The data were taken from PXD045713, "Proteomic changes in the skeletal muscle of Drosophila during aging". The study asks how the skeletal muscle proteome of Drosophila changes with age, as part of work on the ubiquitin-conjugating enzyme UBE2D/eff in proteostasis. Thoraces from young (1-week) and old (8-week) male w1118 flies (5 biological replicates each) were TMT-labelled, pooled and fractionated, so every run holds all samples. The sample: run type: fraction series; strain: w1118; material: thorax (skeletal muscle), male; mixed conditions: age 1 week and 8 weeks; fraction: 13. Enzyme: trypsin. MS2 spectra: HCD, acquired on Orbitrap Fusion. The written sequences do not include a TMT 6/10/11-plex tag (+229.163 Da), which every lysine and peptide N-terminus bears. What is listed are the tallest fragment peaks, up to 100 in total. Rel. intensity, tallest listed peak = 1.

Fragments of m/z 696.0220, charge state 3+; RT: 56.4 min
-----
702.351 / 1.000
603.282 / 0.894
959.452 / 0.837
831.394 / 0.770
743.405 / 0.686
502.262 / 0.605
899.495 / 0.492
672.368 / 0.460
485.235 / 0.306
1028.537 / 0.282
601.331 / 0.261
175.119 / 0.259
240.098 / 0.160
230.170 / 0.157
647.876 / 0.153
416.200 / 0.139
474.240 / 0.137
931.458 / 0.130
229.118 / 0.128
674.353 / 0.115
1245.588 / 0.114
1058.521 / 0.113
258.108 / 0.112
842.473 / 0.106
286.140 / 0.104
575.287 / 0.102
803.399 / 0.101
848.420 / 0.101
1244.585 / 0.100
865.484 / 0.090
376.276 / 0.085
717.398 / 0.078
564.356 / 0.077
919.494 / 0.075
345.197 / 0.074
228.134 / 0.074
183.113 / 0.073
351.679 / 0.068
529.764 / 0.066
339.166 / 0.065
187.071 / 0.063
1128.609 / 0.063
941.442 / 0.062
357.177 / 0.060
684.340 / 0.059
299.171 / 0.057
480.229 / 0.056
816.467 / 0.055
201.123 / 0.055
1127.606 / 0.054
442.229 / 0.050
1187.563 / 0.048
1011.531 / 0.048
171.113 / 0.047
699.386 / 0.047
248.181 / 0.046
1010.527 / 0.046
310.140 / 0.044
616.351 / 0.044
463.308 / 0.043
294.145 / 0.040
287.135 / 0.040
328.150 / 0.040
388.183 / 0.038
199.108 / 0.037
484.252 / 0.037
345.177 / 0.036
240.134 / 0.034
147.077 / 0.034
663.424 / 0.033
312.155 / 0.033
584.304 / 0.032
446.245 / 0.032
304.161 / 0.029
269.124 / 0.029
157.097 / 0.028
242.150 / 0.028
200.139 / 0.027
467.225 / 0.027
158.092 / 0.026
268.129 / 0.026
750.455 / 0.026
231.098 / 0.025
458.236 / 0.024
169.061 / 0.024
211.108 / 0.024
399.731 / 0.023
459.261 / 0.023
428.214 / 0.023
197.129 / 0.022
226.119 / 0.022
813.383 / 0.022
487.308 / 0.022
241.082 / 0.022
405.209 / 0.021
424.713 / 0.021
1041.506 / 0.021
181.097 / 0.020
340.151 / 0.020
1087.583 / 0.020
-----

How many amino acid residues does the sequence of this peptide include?
The peptide has 17 residues.

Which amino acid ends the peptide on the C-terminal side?
R, that is, arginine.

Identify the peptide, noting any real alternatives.
DEEVEQVEGVAAVPTER
Conf.: 99%

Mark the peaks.
702.351 (b4) | 603.282 (b3) | 959.452 (b6) | 831.394 (b5) | 743.405 (y7) | 502.262 (y4) | 899.495 (y9) | 672.368 (y6) | 485.235 (y4-NH3) | 1028.537 (y10) | 601.331 (y5) | 175.119 (y1) | 240.098 (EQ-H2O internal) | 230.170 (intact tag) | 474.240 (b2) | 931.458 (a6) | 229.118 (EV internal) | 674.353 (a4) | 1245.588 (b9 isotope) | 1058.521 (b7) | 258.108 (EQ internal) | 842.473 (y8) | 286.140 (VEG internal) | 575.287 (a3) | 803.399 (a5) | 1244.585 (b9) | 345.197 (b1) | 228.134 (QV internal) | 339.166 (VEQ-H2O internal) | 187.071 (EG internal) | 1128.609 (y11 isotope) | 941.442 (b6-H2O) | 357.177 (VEQ internal) | 684.340 (b4-H2O) | 299.171 (GVAA internal) | 201.123 (EV-CO internal) | 1127.606 (y11) | 1187.563 (b8) | 1011.531 (y10-H2O isotope) | 171.113 (VA internal) | 1010.527 (y10-H2O) | 310.140 (PTE-H2O internal) | 287.135 (y2-NH3) | 328.150 (PTE internal) | 388.183 (y3-NH3) | 199.108 (PT internal) | 484.252 (y4-H2O) | 584.304 (y5-NH3) | 446.245 (a2) | 304.161 (y2) | 157.097 (GV internal) | 242.150 (VAA internal) | 200.139 (QV-CO internal) | 158.092 (y1-NH3) | 268.129 (VEG-H2O internal) | 231.098 (TE internal) | 169.061 (EG-H2O internal) | 211.108 (EV-H2O internal) | 197.129 (VP internal) | 813.383 (b5-H2O) | 405.209 (y3) | 181.097 (PT-H2O internal)